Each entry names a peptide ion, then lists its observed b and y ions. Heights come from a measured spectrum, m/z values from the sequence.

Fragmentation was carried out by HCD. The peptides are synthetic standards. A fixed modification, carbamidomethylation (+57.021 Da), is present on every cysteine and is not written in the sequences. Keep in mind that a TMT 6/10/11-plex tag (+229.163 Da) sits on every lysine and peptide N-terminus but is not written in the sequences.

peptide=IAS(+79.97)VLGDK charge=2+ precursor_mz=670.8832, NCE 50
343.254 91 b1
376.276 100 y1
414.291 37 b2
491.303 8 y2
548.324 28 y3
661.408 16 y4
760.477 3 y5

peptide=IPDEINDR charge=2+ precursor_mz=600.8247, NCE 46
175.119 100 y1
290.146 9 y2
343.254 50 b1
404.189 7 y3
440.307 1 b2
517.273 18 y4
555.334 34 b3
646.315 37 y5
684.377 17 b4
761.342 6 y6
858.395 21 y7

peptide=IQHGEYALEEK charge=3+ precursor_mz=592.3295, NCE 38
304.690 29 b3++
333.200 46 b4++
343.254 8 b1
376.276 23 y1
397.722 100 b5++
471.313 34 b2
479.253 43 b6++
505.318 26 y2
514.772 18 b7++
608.372 9 b3
634.361 29 y3
665.393 3 b4
747.445 17 y4
794.436 8 b5
818.482 9 y5
957.499 2 b6
981.545 4 y6
1028.536 2 b7

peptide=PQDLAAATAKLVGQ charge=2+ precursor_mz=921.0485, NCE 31
147.076 2 y1
204.098 2 y2
455.282 11 b2
473.300 4 y7++
570.308 100 b3
683.393 23 b4
713.427 62 b10++
754.430 25 b5
769.969 75 b11++
773.508 13 y5
819.503 99 b12++
825.467 19 b6
844.545 11 y6
848.014 43 b13++
896.504 16 b7
945.593 13 y7
997.552 8 b8
1016.630 12 y8
1068.589 5 b9
1087.667 14 y9
1158.704 13 y10
1271.788 25 y11
1386.815 4 y12

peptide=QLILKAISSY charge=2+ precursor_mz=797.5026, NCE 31
182.081 3 y1
269.113 3 y2
358.229 30 b1
471.313 26 b2
527.873 29 b5++
563.392 56 b6++
584.397 28 b3
619.934 100 b7++
663.450 53 b8++
697.481 18 b4
706.966 34 b9++
897.524 21 y6
1010.608 36 y7
1054.739 6 b5
1123.692 24 y8
1125.776 5 b6
1236.776 32 y9
1238.860 4 b7

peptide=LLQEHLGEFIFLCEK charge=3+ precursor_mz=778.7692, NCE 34
333.178 3 y3++
343.254 5 b1
376.276 20 y1
425.753 75 b5++
456.338 7 b2
482.295 24 b6++
505.318 17 y2
510.806 31 b7++
575.327 100 b8++
584.397 14 b3
648.861 62 b9++
665.349 53 y3
705.403 16 b10++
713.440 49 b4
778.433 44 y4
778.937 8 b11++
850.498 21 b5
925.501 57 y5
963.582 5 b6
1020.604 3 b7
1038.586 16 y6
1149.646 5 b8
1185.654 9 y7
1296.715 4 b9
1314.697 3 y8
1371.718 13 y9
1409.799 2 b10
1484.802 3 y10

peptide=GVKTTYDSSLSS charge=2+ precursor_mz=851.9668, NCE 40
106.050 2 y1
193.082 7 y2
287.192 7 b1
386.260 8 b2
554.842 8 b6++
612.355 100 b7++
655.871 33 b8++
699.387 25 b9++
743.518 4 b3
755.930 2 b10++
844.566 2 b4
945.613 2 b5
1223.704 4 b7
1310.736 1 b8

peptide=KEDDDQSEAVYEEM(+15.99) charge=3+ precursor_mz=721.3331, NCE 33
166.053 34 y1
294.218 1 b1++
295.096 9 y2
416.252 6 b3++
424.138 2 y3
473.766 7 b4++
531.279 19 b5++
587.202 3 y4
587.428 1 b1
595.309 9 b6++
638.825 11 b7++
703.346 57 b8++
738.865 100 b9++
788.399 41 b10++
869.930 6 b11++
934.452 5 b12++
946.525 1 b4
998.973 1 b13++
1061.552 2 b5
1189.610 1 b6
1405.685 1 b8
1476.722 1 b9

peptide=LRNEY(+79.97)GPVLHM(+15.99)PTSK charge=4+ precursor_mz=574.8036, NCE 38
250.181 2 b2++
307.203 3 b3++
331.208 17 y4++
343.254 1 b1
371.724 5 b4++
376.276 26 y1
404.725 5 y5++
463.308 30 y2
473.255 2 y6++
493.239 6 b5++
496.924 16 b10+++
499.355 2 b2
521.750 15 b6++
545.935 9 b11+++
564.355 22 y3
570.276 18 b7++
619.810 90 b8++
661.408 100 y4
676.352 73 b9++
742.441 2 b4
744.882 6 b10++
808.444 2 y5
1042.492 2 b6
1238.613 4 b8
1351.697 4 b9

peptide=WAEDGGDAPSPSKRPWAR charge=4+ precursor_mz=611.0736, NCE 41
175.119 66 y1
246.156 5 y2
265.148 1 y4++
409.582 8 y8+++
416.250 46 b1
432.235 2 y3
438.593 3 y9+++
470.944 37 y10+++
487.287 57 b2
494.623 100 y11+++
529.288 33 y4
532.965 3 y12+++
570.979 10 y14+++
609.322 4 y15+++
613.870 19 y8++
616.329 51 b3
657.386 17 y9++
676.015 2 y17+++
685.389 8 y5
705.912 52 y10++
731.356 49 b4
741.431 43 y11++
756.392 8 b17+++
788.378 10 b5
845.399 19 b6
855.966 9 y14++
913.479 6 y15++
960.426 81 b7
978.000 3 y16++
1013.519 8 y17++
1031.463 10 b8

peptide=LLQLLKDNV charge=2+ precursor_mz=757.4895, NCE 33
343.254 45 b1
456.338 27 b2
584.397 41 b3
586.366 2 y8++
641.929 100 b7++
697.481 14 b4
698.950 28 b8++
704.414 15 y4
810.565 13 b5
817.498 18 y5
930.582 17 y6
1058.641 16 y7
1171.725 25 y8

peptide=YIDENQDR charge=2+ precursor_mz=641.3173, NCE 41
175.119 100 y1
290.146 4 y2
393.234 56 b1
418.204 11 y3
506.318 21 b2
532.247 31 y4
621.345 86 b3
661.290 68 y5
750.387 29 b4
776.317 19 y6
864.430 13 b5
889.401 21 y7
992.489 3 b6

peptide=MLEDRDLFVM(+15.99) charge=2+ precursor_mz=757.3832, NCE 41
166.053 41 y1
265.122 10 y2
437.736 21 b5++
474.295 4 b2
495.250 100 b6++
551.792 9 b7++
603.337 8 b3
625.326 7 b8++
718.364 6 b4
874.465 16 b5
989.492 63 b6
1102.576 15 b7
1249.645 7 b8

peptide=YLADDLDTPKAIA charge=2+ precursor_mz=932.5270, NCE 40
393.234 100 b1
506.318 54 b2
577.355 29 b3
631.434 8 y4
692.382 48 b4
728.487 66 y5
795.943 30 b10++
807.409 77 b5
829.534 32 y6
831.461 11 b11++
888.003 3 b12++
920.493 11 b6
944.561 6 y7
1035.520 69 b7
1057.646 11 y8
1136.567 16 b8
1172.672 5 y9
1358.736 4 y11